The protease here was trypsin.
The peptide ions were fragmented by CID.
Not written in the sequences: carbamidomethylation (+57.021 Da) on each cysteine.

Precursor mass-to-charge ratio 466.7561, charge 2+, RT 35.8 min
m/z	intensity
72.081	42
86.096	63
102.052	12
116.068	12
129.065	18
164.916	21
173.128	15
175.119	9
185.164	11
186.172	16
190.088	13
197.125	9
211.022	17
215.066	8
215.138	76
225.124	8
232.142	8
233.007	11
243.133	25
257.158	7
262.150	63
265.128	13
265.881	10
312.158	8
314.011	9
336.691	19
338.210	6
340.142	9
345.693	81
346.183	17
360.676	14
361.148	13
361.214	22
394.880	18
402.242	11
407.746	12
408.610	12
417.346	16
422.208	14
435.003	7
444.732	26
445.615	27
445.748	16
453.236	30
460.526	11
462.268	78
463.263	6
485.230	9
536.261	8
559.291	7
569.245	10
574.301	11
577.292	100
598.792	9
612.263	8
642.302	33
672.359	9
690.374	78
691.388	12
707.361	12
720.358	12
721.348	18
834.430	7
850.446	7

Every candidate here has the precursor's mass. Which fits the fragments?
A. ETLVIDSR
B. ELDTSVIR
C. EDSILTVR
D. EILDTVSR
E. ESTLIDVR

Best fit: D
Series b and y, matched ions: 3 for A, 5 for B, 2 for C, 9 for D and 2 for E.

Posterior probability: 0.99
Peak assignments:
- 72.08: Imm-V
- 86.10: Imm-L/I
- 175.12: y(1)
- 215.14: a(2)
- 225.12: b(2)-H2O
- 243.13: b(2)
- 262.15: y(2)
- 336.69: y(6)-H2O^2
- 338.21: b(3)-H2O
- 345.69: y(6)^2
- 361.21: y(3)
- 402.24: y(7)^2
- 453.24: b(4)-H2O
- 462.27: y(4)
- 559.29: y(5)-H2O
- 577.29: y(5)
- 672.36: y(6)-H2O
- 690.37: y(6)